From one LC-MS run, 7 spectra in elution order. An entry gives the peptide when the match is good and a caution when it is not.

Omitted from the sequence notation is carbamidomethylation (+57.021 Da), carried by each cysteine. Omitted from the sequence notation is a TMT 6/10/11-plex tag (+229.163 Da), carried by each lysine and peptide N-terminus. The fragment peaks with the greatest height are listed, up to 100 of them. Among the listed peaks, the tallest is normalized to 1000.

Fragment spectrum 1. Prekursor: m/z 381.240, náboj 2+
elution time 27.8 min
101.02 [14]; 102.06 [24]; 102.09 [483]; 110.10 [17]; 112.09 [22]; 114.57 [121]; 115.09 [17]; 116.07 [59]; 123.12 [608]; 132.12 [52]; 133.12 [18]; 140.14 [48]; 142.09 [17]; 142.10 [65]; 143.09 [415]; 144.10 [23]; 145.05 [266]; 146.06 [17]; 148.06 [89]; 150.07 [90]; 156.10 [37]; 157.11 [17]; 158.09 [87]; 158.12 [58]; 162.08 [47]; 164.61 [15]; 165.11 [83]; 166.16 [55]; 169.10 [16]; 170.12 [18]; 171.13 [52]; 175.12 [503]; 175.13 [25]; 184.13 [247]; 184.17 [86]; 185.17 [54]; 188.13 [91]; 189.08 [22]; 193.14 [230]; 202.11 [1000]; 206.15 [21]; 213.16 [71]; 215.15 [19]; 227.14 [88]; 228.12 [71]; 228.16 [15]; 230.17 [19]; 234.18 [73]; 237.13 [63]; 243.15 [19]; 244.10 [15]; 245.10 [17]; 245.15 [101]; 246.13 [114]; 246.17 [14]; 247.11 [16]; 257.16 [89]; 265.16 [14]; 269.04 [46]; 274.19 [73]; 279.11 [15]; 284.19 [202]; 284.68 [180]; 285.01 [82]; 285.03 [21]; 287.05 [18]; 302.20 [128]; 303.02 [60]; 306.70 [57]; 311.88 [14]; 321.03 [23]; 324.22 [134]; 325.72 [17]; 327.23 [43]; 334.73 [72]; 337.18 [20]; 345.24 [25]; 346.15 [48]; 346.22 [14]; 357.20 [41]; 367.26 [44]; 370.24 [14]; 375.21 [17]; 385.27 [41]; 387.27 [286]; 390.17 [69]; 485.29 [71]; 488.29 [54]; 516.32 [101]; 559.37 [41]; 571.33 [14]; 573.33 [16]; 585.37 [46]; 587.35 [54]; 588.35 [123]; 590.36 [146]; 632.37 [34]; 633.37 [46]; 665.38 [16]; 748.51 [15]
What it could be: no peptide assigned

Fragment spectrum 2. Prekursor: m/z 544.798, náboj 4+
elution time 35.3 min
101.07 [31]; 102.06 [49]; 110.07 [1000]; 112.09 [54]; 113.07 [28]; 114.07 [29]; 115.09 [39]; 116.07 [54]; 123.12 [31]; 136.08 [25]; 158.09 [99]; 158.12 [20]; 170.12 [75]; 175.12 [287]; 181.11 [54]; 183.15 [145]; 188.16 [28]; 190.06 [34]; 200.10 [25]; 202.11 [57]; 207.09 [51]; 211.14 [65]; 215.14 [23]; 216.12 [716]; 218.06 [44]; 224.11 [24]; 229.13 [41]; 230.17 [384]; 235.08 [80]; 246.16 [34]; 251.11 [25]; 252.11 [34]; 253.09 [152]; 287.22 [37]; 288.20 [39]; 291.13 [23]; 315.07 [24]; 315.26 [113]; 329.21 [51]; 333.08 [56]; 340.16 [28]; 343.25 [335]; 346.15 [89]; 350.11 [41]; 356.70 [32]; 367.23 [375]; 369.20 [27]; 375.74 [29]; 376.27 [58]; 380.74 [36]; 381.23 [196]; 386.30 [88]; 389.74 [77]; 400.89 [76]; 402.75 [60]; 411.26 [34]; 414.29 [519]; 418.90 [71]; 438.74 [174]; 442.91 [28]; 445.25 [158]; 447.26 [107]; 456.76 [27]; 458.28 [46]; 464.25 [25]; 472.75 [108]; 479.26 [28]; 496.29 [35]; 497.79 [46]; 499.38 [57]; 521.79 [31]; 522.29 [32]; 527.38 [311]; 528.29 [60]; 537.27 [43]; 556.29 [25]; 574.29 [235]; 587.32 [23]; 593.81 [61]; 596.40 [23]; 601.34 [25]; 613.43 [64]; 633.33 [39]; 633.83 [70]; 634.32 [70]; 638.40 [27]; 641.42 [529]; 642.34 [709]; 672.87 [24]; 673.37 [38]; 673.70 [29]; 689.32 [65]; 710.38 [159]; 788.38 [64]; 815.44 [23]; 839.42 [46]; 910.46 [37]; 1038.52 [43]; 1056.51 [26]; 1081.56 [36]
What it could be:
#1 LAINHDPLERVDEAQAR, high, 99%
Modifications: only the fixed ones; Chemical formula: C90[13C]4H155N28[15N]O30; Calculated monoisotopic mass: 2175.1599 Da; Organism: Mus musculus
Annotation: 175.12 y1 | 246.16 y2 | 445.25 y4 | 574.29 y5 | 689.32 y6 | 788.38 y7 | 472.75 y8++ | 537.27 y9++ | 593.81 y10++ | 642.34 y11++ | 343.25 b1 | 414.29 b2 | 527.38 b3 | 641.42 b4 | 389.74 b5++ | 447.26 b6++ | 158.09 y1-NH3 | 229.13 y2-NH3 | 556.29 y5-H2O | 1056.51 y9-NH3 | 633.33 y11-H2O++ | 633.83 y11-NH3++ | 380.74 b5-H2O++ | 381.23 b5-NH3++ | 438.74 b6-NH3++ | 315.26 a1 | 386.30 a2 | 499.38 a3 | 613.43 a4 | 183.15 internal PL-CO | 200.10 internal AQ | 211.14 internal PL | 224.11 internal NH-CO | 252.11 internal NH | 253.09 internal HD | 496.29 internal PLER | 710.38 internal PLERVD | 101.07 imm(Q) | 102.06 imm(E) | 110.07 imm(H) | 112.09 imm(R-NH3) | 230.17 whole tag | 634.32 y11-NH3++ iso1

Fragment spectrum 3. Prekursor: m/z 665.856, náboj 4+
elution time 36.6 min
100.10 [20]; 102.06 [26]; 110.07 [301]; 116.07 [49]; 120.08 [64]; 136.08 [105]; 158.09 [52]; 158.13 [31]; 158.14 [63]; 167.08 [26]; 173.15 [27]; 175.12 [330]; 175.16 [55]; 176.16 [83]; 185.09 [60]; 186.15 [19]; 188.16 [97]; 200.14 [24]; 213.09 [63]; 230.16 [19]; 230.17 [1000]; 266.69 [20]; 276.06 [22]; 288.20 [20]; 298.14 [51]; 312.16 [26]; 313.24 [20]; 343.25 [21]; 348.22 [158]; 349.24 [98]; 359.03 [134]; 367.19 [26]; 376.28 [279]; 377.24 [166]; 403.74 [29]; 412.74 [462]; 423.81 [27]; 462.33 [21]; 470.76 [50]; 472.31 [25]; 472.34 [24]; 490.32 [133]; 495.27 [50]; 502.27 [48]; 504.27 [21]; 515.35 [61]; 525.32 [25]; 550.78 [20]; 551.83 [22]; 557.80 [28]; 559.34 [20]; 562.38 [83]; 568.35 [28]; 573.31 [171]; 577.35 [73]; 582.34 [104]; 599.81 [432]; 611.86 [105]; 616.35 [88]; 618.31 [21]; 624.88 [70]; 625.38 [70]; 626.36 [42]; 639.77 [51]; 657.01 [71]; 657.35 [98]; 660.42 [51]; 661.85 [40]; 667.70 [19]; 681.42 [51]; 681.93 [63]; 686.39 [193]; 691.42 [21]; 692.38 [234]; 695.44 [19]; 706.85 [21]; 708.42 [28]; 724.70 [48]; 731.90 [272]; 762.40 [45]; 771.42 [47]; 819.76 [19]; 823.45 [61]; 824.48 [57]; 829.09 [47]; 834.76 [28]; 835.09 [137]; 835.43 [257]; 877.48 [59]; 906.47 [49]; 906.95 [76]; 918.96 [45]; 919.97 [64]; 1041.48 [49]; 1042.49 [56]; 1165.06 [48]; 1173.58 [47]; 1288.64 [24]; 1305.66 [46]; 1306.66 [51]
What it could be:
#1 FLSDKNSPDVCDEYKR, high, 99%
Modifications: only the fixed ones; Chemical formula: C108[13C]12H189N26[15N]3O36S; Calculated monoisotopic mass: 2659.3884 Da; Organism: Mus musculus
Annotation: 175.12 y1 | 266.69 y2++ | 695.44 y3 | 348.22 y3++ | 824.48 y4 | 412.74 y4++ | 599.81 y7++ | 657.01 y12+++ | 377.24 b1 | 490.32 b2 | 577.35 b3 | 692.38 b4 | 525.32 b5++ | 582.34 b6++ | 731.90 b9++ | 918.96 b12++ | 158.09 y1-NH3 | 515.35 y2-NH3 | 403.74 y4-H2O++ | 472.31 b2-H2O | 559.34 b3-H2O | 349.24 a1 | 462.33 a2 | 312.16 internal PDV | 102.06 imm(E) | 120.08 imm(F) | 136.08 imm(Y) | 230.17 whole tag | 657.35 y12+++ iso1

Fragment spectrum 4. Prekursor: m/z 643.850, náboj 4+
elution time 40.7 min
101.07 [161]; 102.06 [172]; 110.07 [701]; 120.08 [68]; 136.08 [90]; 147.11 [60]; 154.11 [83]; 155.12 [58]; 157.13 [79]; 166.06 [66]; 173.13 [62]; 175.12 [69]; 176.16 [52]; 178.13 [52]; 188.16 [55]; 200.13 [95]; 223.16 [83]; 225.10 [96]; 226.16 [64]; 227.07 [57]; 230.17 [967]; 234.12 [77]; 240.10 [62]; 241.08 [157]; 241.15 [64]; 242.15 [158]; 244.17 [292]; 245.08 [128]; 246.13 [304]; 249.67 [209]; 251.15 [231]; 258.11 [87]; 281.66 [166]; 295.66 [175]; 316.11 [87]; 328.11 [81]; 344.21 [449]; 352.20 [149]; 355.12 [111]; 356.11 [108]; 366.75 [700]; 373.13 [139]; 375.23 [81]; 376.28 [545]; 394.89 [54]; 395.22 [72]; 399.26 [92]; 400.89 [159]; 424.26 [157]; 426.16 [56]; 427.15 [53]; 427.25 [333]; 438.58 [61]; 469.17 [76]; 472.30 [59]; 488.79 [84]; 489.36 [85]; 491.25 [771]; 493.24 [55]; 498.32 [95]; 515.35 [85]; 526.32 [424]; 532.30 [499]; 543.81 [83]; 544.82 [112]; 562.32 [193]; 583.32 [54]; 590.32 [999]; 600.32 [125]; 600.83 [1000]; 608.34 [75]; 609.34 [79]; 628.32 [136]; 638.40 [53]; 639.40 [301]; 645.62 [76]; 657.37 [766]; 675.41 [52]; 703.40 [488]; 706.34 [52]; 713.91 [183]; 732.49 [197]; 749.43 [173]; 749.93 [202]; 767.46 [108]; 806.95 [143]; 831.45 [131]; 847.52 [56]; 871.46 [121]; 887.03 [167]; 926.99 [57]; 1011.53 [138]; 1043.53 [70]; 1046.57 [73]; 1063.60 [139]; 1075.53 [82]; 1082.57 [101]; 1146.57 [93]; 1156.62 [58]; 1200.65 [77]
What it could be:
#1 NM[Oxidation]VLQEDAILHSEDSLRK, high, 99%
Modifications: oxidation on M2; Chemical formula: C104[13C]8H188N28[15N]2O36S; Calculated monoisotopic mass: 2571.3732 Da; Organism: Mus musculus
Annotation: 376.28 y1 | 732.49 y4 | 366.75 y4++ | 847.52 y5 | 424.26 y5++ | 488.79 y6++ | 1063.60 y7 | 532.30 y7++ | 1200.65 y8 | 600.83 y8++ | 400.89 y8+++ | 657.37 y9++ | 438.58 y9+++ | 713.91 y10++ | 749.43 y11++ | 806.95 y12++ | 871.46 y13++ | 344.21 b1 | 491.25 b2 | 590.32 b3 | 703.40 b4 | 831.45 b5 | 1075.53 b7 | 1146.57 b8 | 515.35 y2-NH3 | 1046.57 y7-NH3 | 427.25 b2-CH4SO | 526.32 b3-CH4SO | 639.40 b4-CH4SO | 767.46 b5-CH4SO | 1011.53 b7-CH4SO | 1082.57 b8-CH4SO | 562.32 a3 | 675.41 a4 | 223.16 internal LH-CO | 225.10 internal HS | 227.07 internal ED-H2O | 240.10 internal QE-H2O | 242.15 internal LQ | 245.08 internal ED | 251.15 internal LH | 258.11 internal QE | 316.11 internal EDA | 355.12 internal QED-H2O | 373.13 internal QED | 469.17 internal HSED | 101.07 imm(Q) | 102.06 imm(E) | 110.07 imm(H) | 230.17 whole tag | 749.93 y11++ iso1

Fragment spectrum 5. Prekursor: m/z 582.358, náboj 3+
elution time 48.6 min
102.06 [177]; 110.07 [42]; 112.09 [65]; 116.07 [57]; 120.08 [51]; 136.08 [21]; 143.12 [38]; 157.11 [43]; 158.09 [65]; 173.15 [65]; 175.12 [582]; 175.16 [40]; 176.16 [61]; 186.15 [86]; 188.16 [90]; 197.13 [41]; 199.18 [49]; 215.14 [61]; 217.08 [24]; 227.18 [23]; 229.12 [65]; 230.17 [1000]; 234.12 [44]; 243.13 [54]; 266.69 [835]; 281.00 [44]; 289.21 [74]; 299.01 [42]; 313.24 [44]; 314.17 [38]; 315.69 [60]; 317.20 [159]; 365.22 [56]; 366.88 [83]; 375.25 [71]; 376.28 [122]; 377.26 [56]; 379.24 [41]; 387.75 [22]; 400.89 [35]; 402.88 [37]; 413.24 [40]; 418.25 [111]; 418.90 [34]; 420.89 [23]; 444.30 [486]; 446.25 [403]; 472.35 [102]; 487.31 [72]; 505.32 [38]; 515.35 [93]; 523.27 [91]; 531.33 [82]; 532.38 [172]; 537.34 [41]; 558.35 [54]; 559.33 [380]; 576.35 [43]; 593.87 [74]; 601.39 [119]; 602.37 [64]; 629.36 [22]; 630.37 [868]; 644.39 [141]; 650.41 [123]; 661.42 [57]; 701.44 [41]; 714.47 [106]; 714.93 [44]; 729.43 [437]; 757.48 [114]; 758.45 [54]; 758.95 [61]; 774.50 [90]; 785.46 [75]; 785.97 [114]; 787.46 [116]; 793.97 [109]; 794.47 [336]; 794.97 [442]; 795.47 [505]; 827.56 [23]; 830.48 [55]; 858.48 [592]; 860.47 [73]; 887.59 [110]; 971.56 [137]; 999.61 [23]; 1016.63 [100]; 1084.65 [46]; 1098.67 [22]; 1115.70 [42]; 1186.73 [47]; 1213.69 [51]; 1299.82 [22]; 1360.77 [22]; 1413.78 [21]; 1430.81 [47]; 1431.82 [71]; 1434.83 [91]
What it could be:
#1 VSLAEEIEKLR, medium, 75%
#2 SVLAEEIEKLR, very low, 10%
#3 something unlisted, very low, 15%
Two adjacent residues could be the other way round.
Annotation (first sequence): 175.12 y1 | 774.50 y4 | 387.75 y4++ | 887.59 y5 | 444.30 y5++ | 1016.63 y6 | 729.43 b5 | 858.48 b6 | 971.56 b7 | 157.11 y1-H2O | 158.09 y1-NH3 | 757.48 y4-NH3 | 379.24 y4-NH3++ | 999.61 y6-NH3 | 701.44 a5 | 830.48 a6 | 576.35 parent-H2O+++ | 314.17 internal LAE | 102.06 imm(E) | 112.09 imm(R-NH3) | 230.17 whole tag

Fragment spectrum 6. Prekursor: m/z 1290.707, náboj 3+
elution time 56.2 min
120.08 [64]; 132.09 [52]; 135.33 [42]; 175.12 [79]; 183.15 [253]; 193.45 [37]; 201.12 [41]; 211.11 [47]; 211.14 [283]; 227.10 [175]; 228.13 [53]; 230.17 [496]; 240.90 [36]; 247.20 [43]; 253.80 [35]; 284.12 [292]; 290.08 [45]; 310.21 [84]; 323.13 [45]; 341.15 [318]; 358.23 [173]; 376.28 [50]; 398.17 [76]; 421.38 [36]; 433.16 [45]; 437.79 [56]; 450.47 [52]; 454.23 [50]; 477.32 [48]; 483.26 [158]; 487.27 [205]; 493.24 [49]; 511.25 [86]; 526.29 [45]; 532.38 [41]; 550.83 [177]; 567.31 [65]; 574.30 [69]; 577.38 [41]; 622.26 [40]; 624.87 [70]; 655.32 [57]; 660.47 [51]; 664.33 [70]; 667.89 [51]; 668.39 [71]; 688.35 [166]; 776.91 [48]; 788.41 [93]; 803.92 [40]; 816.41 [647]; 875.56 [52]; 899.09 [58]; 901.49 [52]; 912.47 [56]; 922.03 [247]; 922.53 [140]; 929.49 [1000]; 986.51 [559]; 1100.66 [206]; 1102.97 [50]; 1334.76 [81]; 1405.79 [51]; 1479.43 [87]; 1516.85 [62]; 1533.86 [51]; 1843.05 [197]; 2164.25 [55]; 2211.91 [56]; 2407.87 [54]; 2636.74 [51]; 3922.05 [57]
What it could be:
#1 QESNQIGPEGGILSSTTVPLVQASFPEGALTKR, fairly high, 90%
Modifications: only the fixed ones; Chemical formula: C164[13C]8H283N43[15N]2O55; Calculated monoisotopic mass: 3869.0940 Da; Organism: Mus musculus
Annotation: 175.12 y1 | 532.38 y2 | 437.79 y6++ | 1100.66 y8 | 550.83 y8++ | 1334.76 y10 | 667.89 y10++ | 1405.79 y11 | 1533.86 y12 | 1843.05 y15 | 922.03 y15++ | 358.23 b1 | 487.27 b2 | 574.30 b3 | 688.35 b4 | 816.41 b5 | 929.49 b6 | 986.51 b7 | 1516.85 y12-NH3 | 788.41 a5 | 901.49 a6 | 183.15 internal PL-CO | 201.12 internal LS | 211.14 internal PL | 227.10 internal PE | 228.13 internal VQ | 284.12 internal GPE | 310.21 internal VPL | 341.15 internal GPEG | 454.23 internal PEGGI | 567.31 internal PEGGIL | 120.08 imm(F) | 230.17 whole tag | 668.39 y10++ iso1

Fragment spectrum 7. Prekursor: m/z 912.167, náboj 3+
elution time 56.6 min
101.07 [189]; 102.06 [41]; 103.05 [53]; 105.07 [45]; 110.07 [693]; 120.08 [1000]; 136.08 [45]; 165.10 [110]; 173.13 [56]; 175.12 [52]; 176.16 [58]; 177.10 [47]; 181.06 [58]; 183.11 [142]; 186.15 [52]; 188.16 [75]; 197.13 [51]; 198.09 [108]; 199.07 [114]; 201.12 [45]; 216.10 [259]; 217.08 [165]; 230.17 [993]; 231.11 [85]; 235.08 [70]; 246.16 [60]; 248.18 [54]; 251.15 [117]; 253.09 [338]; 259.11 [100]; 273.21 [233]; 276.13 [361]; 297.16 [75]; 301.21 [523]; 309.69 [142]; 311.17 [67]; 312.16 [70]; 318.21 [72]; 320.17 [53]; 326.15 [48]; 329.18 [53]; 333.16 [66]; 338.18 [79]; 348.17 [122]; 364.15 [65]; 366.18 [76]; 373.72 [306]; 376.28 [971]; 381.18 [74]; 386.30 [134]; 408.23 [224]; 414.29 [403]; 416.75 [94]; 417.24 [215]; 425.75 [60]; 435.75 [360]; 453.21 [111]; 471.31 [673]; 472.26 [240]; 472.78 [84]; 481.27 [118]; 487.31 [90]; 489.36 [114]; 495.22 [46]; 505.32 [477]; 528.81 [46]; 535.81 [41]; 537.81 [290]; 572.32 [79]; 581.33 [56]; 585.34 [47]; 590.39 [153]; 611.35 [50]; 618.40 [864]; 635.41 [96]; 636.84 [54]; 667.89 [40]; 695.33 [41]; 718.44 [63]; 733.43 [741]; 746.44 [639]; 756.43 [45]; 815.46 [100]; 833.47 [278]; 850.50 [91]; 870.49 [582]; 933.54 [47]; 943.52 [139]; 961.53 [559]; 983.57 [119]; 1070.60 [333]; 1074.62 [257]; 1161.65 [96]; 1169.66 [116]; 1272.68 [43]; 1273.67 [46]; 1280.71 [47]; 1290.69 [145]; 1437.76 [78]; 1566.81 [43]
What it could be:
#1 AIGFQSQLSEFQVSLHDLEK, high, 99%
Modifications: only the fixed ones; Chemical formula: C118[13C]8H198N28[15N]2O37; Calculated monoisotopic mass: 2733.4743 Da; Organism: Mus musculus
Annotation: 376.28 y1 | 505.32 y2 | 618.40 y3 | 733.43 y4 | 870.49 y5 | 435.75 y5++ | 983.57 y6 | 1070.60 y7 | 535.81 y7++ | 585.34 y8++ | 301.21 b1 | 414.29 b2 | 471.31 b3 | 746.44 b5 | 833.47 b6 | 961.53 b7 | 1074.62 b8 | 1161.65 b9 | 1290.69 b10 | 1437.76 b11 | 487.31 y2-H2O | 1280.71 y9-NH3 | 815.46 b6-H2O | 943.52 b7-H2O | 1272.68 b10-H2O | 1273.67 b10-NH3 | 273.21 a1 | 386.30 a2 | 718.44 a5 | 933.54 a7 | 173.13 internal LS-CO | 183.11 internal LS-H2O | 198.09 internal QS-H2O | 199.07 internal SE-H2O | 201.12 internal LS | 216.10 internal QS | 217.08 internal SE | 251.15 internal LH | 253.09 internal HD | 276.13 internal FQ | 311.17 internal SQL-H2O | 320.17 internal SLH-H2O | 329.18 internal SQL | 333.16 internal GFQ | 338.18 internal SLH | 364.15 internal SEF | 366.18 internal LHD | 453.21 internal SLHD | 495.22 internal HDLE | 101.07 imm(Q) | 102.06 imm(E) | 110.07 imm(H) | 120.08 imm(F) | 230.17 whole tag

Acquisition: The sample under study is from Mus musculus. Conditions of this sample: strain: C57BL/6 background; material: tibialis anterior muscle; health: mixed: healthy and Duchenne muscular dystrophy models; multiplexed genotypes: wild type, mdx, mdx52 (3 mice each); fraction: IEF fraction 65. The proteins were cleaved with trypsin. Fragmentation by HCD; spectra measured on Q Exactive.